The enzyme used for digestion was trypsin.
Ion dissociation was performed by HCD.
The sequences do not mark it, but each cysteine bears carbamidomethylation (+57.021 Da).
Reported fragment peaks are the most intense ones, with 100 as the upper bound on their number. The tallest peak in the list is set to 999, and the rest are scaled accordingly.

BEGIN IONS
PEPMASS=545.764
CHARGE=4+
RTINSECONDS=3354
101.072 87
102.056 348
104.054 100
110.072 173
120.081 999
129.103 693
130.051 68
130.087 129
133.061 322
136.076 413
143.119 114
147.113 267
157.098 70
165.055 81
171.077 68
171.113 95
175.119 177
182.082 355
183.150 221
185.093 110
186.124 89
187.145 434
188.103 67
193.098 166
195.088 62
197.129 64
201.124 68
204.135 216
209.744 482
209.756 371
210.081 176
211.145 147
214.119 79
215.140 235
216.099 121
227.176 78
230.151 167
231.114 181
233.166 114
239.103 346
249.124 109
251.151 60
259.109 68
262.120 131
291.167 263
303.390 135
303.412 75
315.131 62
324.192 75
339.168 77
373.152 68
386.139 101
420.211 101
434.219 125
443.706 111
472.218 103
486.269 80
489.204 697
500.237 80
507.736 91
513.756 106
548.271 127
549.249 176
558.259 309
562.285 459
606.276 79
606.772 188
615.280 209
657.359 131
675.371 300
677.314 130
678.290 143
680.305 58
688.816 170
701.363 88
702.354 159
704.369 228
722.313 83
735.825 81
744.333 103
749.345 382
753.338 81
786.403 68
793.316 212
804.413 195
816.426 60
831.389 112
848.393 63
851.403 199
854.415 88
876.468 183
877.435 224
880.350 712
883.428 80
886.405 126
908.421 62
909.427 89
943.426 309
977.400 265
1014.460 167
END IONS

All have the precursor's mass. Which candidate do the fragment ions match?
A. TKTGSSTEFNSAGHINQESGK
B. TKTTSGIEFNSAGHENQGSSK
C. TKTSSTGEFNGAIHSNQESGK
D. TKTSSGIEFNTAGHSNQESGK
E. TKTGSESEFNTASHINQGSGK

D fits best.

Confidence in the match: very high
Annotated peaks: immonium F = 120.081, y1-H2O = 129.103, b6 = 562.285, y7 = 749.345, immonium E = 102.056, y11(2+) = 558.259, y9 = 943.426, b7 = 675.371, y1 = 147.113, y3 = 291.167, y2 = 204.135, y12(2+) = 615.280, b8 = 804.413, y12-NH3(2+) = 606.772, y11-H2O(2+) = 549.249, immonium H = 110.072, y13(2+) = 688.816, b2 = 230.151, y10 = 1014.460, b7-H2O = 657.359, y1-NH3 = 130.087, y5 = 548.271, y8 = 886.405, y8(2+) = 443.706, y14-H2O(2+) = 744.333, y9(2+) = 472.218, y4 = 420.211, y10(2+) = 507.736, y2-H2O = 186.124, immonium Q = 101.072, y14(2+) = 753.338, y12-H2O(2+) = 606.276, b3-H2O(2+) = 157.098, b8-H2O = 786.403, y13-NH3(2+) = 680.305